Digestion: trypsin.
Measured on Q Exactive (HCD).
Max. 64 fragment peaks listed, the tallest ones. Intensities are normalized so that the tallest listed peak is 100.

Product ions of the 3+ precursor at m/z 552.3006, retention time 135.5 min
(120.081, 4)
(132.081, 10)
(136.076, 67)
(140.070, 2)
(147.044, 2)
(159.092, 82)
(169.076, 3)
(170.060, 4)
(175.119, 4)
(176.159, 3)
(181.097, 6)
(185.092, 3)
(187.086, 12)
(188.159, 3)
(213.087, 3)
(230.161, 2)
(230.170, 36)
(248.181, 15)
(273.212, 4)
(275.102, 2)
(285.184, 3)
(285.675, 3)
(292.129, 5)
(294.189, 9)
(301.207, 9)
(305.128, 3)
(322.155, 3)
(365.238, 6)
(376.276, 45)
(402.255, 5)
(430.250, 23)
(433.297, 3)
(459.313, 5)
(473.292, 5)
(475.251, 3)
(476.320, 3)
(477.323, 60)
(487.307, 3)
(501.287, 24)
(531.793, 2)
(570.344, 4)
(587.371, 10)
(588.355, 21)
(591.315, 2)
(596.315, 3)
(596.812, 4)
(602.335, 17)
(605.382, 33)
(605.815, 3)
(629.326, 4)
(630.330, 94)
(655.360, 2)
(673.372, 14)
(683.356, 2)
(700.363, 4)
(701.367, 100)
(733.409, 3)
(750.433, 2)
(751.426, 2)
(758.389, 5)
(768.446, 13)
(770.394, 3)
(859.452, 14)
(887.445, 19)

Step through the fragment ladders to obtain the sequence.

The precursor ion (m/z 552.3006, charge 3+) has a neutral mass of 1653.880 Da.

y series read C-terminus first; origin at water plus a proton (19.018):
y1 376.276: +357.258 = K(+229.16)
y2 477.323: +101.047 = T
y3 605.382: +128.059 = Q
y4 768.446: +163.064 = Y
From the last y ion to the whole peptide (MH+): 886.44 = residues not identified by this step

Take a proton (1.007) as the start and read the b series from the N-terminus:
b1 301.207: +300.200 = A with the terminal +229.16
b2 430.250: +129.043 = E
b3 501.287: +71.037 = A
b4 630.330: +129.043 = E
b5 701.367: +71.037 = A
b6 887.445: +186.078 = W

The peptide comes out as [TMT6plex]-AEAEAWYQTK[TMT6plex], calculated mass 1653.877 Da.

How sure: 99%
Ions assigned: 136.08 immonium Y; 159.09 immonium W; 230.16 y2-H2O++; 230.17 intact tag; 273.21 a1; 292.13 int YQ; 294.19 y3-H2O++; 301.21 b1; 376.28 y1; 402.26 a2; 430.25 b2; 459.31 y2-H2O; 473.29 a3; 477.32 y2; 501.29 b3; 587.37 y3-H2O; 588.36 y3-NH3; 602.34 a4; 605.38 y3; 630.33 b4; 673.37 a5; 683.36 b5-H2O; 701.37 b5; 750.43 y4-H2O; 751.43 y4-NH3; 768.45 y4; 859.45 a6; 887.45 b6